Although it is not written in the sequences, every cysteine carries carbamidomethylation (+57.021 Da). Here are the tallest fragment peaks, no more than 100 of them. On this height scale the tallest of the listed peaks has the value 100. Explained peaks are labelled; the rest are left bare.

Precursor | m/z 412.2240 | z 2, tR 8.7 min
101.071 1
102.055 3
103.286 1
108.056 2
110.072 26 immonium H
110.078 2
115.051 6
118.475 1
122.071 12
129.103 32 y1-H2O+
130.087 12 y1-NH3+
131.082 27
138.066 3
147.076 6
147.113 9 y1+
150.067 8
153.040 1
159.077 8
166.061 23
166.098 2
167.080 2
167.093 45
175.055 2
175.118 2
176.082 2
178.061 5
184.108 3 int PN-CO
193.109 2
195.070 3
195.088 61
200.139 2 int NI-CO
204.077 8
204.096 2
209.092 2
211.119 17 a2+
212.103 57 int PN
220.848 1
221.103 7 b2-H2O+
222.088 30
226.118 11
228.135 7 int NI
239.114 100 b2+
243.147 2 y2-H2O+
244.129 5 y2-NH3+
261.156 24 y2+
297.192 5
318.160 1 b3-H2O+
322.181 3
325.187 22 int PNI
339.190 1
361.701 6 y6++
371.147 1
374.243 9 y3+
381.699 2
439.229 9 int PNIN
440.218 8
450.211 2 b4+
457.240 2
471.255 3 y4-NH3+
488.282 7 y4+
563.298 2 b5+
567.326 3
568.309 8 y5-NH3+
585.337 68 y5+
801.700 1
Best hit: THPNINK
Confidence: very strong, 99%
Formula: C35H58N12O11
Calculated mass: 822.4348 Da
Mass error: -1.6 ppm
Explained intensity: 59%
Backbone bonds with an ion: 6 of 6
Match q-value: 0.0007
Precursor neutral mass: 822.433 Da

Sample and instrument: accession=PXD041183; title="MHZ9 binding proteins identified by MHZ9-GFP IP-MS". The sample was sourced from Oryza sativa. Sample details: material: etiolated seedlings; treatment: ethylene; dose: 10 μL/L; time: 8 h ethylene, 2-day-old seedlings; extract: GFP-Trap immunoprecipitation. Digestion was done with trypsin. Data were collected on Q Exactive.